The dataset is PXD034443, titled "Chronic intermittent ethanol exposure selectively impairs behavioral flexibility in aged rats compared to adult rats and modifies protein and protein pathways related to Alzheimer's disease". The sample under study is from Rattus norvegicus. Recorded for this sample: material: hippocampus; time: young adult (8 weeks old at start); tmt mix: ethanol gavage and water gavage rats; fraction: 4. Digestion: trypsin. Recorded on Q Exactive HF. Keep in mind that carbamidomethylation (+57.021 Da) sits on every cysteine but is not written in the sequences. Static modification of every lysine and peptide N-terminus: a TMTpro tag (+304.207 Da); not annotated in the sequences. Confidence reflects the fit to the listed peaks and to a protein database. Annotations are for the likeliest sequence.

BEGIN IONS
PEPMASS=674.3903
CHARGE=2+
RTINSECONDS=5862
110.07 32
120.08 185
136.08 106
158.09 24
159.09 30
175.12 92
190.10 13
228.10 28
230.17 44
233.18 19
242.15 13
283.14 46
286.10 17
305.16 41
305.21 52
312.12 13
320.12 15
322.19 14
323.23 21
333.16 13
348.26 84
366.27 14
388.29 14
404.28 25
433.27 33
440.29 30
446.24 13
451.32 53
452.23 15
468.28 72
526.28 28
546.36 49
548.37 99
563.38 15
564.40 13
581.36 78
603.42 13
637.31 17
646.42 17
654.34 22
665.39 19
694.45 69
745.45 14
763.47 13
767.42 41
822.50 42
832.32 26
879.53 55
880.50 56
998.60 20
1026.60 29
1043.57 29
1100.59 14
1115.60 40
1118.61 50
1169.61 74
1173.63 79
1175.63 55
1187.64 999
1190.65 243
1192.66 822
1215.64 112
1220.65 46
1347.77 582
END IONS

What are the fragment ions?
  175.12 y1 +R
  322.19 y2 +F
  526.28 y4 +GF
  654.34 y5 +Q
  767.42 y6 +L
  880.50 y7 +I
  468.28 b1 +Y
  581.36 b2 +I
  694.45 b3 +L
  822.50 b4 +Q
  879.53 b5 +G
  1026.60 b6 +F
  158.09 y1-NH3
  305.16 y2-NH3
  452.23 y3-NH3
  637.31 y5-NH3
  440.29 a1
  998.60 a6
  665.39 p-H2O²⁺
  1347.77 p
  333.16 internal QGF
  120.08 immonium F
  136.08 immonium Y
  305.21 cleaved tag

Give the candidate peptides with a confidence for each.
YILQGFFR
Conf.: very high